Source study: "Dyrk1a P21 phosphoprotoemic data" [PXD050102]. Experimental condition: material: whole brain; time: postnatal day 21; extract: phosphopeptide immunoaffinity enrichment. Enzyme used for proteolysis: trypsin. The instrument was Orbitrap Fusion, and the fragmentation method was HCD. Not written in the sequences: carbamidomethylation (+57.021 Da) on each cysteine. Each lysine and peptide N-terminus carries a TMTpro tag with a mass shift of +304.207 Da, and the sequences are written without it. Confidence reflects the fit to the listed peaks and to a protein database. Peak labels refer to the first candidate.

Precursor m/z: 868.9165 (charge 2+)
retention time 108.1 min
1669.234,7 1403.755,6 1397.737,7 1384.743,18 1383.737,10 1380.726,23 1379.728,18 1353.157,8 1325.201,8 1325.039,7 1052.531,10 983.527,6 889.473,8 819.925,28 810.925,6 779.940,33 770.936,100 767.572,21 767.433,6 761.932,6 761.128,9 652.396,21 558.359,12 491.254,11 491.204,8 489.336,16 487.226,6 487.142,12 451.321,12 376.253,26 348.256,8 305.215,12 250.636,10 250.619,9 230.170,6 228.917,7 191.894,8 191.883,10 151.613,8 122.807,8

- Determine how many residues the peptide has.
  10 residues in total.

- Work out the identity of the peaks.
  * 451.321 = y1 +K
* 652.396 = y4 +GGS
* 376.253 = b1 +A
* 489.336 = b2 +L
* 558.359 = b3-98
* 348.256 = a1
* 819.925 = precursor-98^2
* 305.215 = whole tag

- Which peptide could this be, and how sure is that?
  1) ALS[Phospho]FS[Phospho]DGGSK: 0.99